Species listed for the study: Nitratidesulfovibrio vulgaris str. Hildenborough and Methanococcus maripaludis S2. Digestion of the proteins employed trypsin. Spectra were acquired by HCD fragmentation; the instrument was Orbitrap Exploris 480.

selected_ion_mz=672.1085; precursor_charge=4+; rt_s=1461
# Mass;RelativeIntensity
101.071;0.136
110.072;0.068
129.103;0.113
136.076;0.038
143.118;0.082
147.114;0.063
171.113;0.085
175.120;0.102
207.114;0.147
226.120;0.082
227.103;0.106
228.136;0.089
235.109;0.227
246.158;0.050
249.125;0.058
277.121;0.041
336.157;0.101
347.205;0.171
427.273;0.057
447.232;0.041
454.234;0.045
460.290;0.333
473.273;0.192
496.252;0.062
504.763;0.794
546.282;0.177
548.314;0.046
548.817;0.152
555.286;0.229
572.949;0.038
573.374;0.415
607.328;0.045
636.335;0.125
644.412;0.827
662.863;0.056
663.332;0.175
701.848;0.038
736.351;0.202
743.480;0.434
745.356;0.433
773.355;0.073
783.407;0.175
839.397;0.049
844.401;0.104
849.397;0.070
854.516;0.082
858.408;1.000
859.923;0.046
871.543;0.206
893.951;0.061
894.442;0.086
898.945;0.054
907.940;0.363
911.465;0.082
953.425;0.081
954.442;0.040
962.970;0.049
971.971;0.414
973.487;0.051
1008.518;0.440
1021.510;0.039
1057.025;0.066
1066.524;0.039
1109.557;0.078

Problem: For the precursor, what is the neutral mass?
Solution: With 1.00728 as the proton mass, (m/z − 1.00728) × 4 = 2684.405 Da.

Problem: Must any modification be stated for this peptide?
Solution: Nope.

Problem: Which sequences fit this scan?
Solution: AVIDAHAKHEGDTGSPEVQVALLTAR (0.99)

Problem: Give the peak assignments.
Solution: y1 175.120, y2 246.158, y3 347.205, y4 460.290, y5 573.374, y6 644.412, y7 743.480, y8 871.543, b2 171.113, b6 607.328, b14^2 701.848, b15^2 745.356, b17^2 858.408, b18^2 907.940, b19^2 971.971, b20^2 1021.510, b21^2 1057.025, y8-NH3 854.516, y8-H2O^2 427.273, b15-H2O^2 736.351, b17-H2O^2 849.397, b18-H2O^2 898.945, b19-H2O^2 962.970, a2 143.118, int PE 227.103, int VQ 228.136, int PEVQ 454.234, immonium Q 101.071, immonium H 110.072
Another precursor seems to contribute: AYTPQFYPGATK (2+), giving y1 147.114, b2 235.109, b3 336.157, y5 473.273, y6 636.335, y7 783.407, y8 911.465, y9 1008.518